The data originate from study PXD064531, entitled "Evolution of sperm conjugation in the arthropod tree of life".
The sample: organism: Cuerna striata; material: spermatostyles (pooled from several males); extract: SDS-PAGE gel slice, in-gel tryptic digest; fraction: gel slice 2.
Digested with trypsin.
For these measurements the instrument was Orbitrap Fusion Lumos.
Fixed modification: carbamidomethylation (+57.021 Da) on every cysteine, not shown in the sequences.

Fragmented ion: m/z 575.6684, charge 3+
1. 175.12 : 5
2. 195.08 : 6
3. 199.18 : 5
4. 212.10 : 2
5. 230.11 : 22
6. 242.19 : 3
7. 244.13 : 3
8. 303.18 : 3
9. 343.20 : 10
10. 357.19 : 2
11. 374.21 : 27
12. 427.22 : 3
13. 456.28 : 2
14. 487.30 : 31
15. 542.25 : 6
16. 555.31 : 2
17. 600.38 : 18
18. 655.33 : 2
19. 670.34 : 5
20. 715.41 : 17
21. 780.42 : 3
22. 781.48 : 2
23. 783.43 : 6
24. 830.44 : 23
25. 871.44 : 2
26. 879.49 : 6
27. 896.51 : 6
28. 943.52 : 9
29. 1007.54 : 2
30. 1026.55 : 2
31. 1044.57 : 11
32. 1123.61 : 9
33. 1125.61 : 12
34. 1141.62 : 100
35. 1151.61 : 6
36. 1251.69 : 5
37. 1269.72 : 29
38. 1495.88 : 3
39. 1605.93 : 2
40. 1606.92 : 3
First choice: TQLIKPTLDDLIAQR
Confidence: very high, 99%
Competing matches: none close
PTMs: none | Theoretical neutral mass: 1723.9832 Da | Bonds covered: 13 of 14 | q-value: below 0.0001 | Stretches of unproven order: T1-Q2
Labelled peaks: 175.12 -> y1, 212.10 -> b2-H2O, 230.11 -> b2, 242.19 -> internal IK, 303.18 -> y2, 343.20 -> b3, 357.19 -> y3-NH3, 374.21 -> y3, 427.22 -> internal PTLD, 456.28 -> b4, 487.30 -> y4, 542.25 -> internal PTLDD, 600.38 -> y5, 655.33 -> internal PTLDDL, 715.41 -> y6, 830.44 -> y7, 943.52 -> y8, 1026.55 -> y9-H2O, 1044.57 -> y9, 1123.61 -> y10-H2O, 1125.61 -> b10, 1141.62 -> y10, 1269.72 -> y11, 1495.88 -> y13, 1605.93 -> y14-H2O, 1606.92 -> y14-NH3